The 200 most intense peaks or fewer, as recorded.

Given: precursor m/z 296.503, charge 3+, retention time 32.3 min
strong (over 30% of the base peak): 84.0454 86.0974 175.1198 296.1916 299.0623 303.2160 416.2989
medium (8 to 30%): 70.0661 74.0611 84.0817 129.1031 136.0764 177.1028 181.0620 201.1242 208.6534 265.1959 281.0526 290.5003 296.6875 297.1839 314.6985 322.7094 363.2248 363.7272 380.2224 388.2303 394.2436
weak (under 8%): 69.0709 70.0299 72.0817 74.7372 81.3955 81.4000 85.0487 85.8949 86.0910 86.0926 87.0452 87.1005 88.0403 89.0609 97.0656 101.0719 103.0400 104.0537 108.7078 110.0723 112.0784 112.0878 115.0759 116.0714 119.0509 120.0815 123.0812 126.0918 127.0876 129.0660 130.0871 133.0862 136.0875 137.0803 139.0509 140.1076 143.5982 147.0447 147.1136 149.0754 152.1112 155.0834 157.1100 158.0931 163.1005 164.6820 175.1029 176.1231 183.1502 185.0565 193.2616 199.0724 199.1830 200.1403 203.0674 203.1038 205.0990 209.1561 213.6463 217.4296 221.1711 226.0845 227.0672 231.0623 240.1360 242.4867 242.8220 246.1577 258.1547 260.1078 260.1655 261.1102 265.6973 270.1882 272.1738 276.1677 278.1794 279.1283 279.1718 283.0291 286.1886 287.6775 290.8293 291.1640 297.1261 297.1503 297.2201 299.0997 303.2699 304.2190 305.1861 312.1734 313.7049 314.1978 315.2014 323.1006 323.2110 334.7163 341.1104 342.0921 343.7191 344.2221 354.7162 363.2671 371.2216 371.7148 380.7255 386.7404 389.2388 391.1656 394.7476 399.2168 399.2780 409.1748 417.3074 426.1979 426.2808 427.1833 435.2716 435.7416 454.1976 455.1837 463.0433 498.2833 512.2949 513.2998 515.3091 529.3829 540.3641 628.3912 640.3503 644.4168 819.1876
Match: QDDILKR (0.99)
Mods: none; Theoretical neutral mass: 886.4872 Da; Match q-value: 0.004; Organism: Homo sapiens; Observed mass: 886.487 Da; Residues the ladder does not order: none
Ion assignments:
mz,ion
84.0454,Imm-Q-17
84.0817,Imm-K-17
85.0487,Imm-Q-17 13C
86.0974,Imm-L/I
87.1005,Imm-L/I 13C
88.0403,Imm-D
101.0719,a1
112.0878,Imm-R-17
143.5982,y2-17^2
152.1112,y2^2
157.1100,y1-18
158.0931,y1-17
175.1198,y1
176.1231,y1 13C
200.1403,y3-17^2
203.0674,internal-DD-28
208.6534,y3^2
209.1561,y3^2 13C
226.0845,b2-18
227.0672,b2-17
231.0623,internal-DD
265.1959,y4^2
265.6973,y4^2 13C
286.1886,y2-17
290.5003,precursor-18^3
290.8293,precursor-17^3
291.1640,precursor-17^3 13C
303.2160,y2
304.2190,y2 13C
313.7049,y5-18^2
314.1978,y5-17^2
322.7094,y5^2
323.2110,y5^2 13C
341.1104,b3-18
342.0921,b3-17
371.2216,y6-18^2
380.2224,y6^2
380.7255,y6^2 13C
416.2989,y3
454.1976,b4-18
455.1837,b4-17
529.3829,y4
644.4168,y5

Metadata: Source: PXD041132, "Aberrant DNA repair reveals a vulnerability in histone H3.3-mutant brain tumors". Organism(s): Homo sapiens. Sample conditions: strain: U2OS; material: cells (histone gel bands from total extract). Proteins were subjected to digestion with trypsin. Instrument used: Q Exactive HF. Fragmentation used: HCD.